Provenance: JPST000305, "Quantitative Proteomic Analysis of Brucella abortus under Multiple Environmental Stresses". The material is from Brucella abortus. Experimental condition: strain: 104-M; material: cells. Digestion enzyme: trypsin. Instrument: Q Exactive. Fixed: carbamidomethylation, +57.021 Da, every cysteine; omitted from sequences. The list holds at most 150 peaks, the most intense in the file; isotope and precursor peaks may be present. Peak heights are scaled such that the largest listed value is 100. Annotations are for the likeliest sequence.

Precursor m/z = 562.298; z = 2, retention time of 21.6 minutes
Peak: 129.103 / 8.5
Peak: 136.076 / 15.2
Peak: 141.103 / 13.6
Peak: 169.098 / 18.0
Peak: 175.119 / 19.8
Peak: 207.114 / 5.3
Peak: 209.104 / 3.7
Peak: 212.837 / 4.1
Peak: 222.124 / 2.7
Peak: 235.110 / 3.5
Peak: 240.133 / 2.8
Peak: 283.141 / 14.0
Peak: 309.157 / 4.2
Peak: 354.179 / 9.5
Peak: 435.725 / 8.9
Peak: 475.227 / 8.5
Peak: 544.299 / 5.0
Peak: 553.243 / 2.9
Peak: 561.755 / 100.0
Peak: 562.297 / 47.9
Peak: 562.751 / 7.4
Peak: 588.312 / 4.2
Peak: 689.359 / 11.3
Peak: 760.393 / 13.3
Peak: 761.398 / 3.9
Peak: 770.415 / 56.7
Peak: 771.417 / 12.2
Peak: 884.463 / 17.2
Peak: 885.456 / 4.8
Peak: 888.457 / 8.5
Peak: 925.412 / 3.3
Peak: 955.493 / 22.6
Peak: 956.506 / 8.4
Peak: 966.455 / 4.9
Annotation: 141.103 = a2, 169.098 = b2, 175.119 = y1, 222.124 = b3-H2O, 240.133 = b3, 283.141 = int(PAN), 354.179 = b4, 562.297 = prec++, 770.415 = y7, 771.417 = y7 isotope, 884.463 = y8, 955.493 = y9
ID: APANPNEIAAR
Confidence: 0.90
Lower-ranked matches: none found
Formula: C47H78N16O16 | Monoisotopic mass: 1122.5782 Da | Cleavages seen: 4 of 10 | Order taken from the database: A1-P2, P5-A10
Probably mixed in: YAQATINADR [z=2] - 235.110 = b2, 475.227 = y4, 588.312 = y5, 689.359 = y6, 760.393 = y7, 888.457 = y8